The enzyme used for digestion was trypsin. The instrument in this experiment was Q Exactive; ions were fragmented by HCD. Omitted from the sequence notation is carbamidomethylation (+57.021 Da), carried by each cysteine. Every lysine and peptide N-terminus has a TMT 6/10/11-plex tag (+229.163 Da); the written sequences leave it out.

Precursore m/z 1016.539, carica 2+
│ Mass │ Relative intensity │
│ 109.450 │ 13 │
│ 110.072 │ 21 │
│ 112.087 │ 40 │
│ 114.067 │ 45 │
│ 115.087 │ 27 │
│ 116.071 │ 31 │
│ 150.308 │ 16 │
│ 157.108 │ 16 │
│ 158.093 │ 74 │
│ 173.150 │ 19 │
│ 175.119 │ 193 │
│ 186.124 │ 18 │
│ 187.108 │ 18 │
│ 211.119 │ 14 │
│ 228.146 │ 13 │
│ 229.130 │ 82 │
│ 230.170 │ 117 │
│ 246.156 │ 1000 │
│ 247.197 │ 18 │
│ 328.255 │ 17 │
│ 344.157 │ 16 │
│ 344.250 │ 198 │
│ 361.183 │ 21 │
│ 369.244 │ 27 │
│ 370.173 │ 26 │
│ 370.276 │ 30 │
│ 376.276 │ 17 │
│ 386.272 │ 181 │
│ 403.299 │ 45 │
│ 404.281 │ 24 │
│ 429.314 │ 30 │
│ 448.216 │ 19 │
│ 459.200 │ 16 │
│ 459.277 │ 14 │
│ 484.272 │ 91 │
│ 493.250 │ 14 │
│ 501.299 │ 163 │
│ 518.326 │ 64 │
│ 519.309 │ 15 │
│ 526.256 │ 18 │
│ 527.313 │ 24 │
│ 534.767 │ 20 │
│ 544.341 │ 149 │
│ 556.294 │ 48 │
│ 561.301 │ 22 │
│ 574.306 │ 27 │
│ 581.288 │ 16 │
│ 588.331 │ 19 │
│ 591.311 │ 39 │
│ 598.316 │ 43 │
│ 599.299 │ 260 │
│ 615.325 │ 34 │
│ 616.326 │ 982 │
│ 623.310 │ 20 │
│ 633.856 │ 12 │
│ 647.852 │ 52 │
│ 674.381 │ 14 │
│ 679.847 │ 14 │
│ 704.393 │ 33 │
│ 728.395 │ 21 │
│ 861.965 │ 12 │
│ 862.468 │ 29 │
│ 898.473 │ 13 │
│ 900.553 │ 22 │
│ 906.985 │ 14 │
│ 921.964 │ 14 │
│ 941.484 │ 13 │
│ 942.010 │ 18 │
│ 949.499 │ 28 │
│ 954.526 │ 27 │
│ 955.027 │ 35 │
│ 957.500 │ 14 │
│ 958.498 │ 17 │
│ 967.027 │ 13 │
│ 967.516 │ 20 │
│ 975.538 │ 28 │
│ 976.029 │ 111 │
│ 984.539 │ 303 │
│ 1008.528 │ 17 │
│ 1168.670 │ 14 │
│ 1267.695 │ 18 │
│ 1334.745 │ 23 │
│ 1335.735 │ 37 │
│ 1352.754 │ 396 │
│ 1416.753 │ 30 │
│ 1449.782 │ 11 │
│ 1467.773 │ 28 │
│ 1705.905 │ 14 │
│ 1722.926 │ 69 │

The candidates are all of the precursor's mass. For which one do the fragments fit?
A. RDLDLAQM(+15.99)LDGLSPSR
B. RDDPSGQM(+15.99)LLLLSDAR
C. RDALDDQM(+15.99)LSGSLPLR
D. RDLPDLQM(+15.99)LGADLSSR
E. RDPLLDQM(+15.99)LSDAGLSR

It's B: RDDPSGQM(+15.99)LLLLSDAR. The b and y ions that match come to 4 for A, 14 for B, 3 for C, 4 for D and 3 for E.

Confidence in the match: near certain, 99%
Peak assignments: {"175.12": "y1", "246.16": "y2", "361.18": "y3", "448.22": "y4", "561.30": "y5", "674.38": "y6", "900.55": "y8", "588.33": "y10^2", "1416.75": "y13", "386.27": "b1", "501.30": "b2", "616.33": "b3", "623.31": "b9^2", "679.85": "b10^2", "157.11": "y1-18", "158.09": "y1-17", "228.15": "y2-18", "229.13": "y2-17", "344.16": "y3-17", "1168.67": "y11-64", "1352.75": "y13-64", "1467.77": "y14-64", "484.27": "b2-17", "598.32": "b3-18", "599.30": "b3-17", "1722.93": "b14-64", "984.54": "prec-64^2", "370.17": "int. PSGQ", "112.09": "imm. R-17", "230.17": "intact tag"}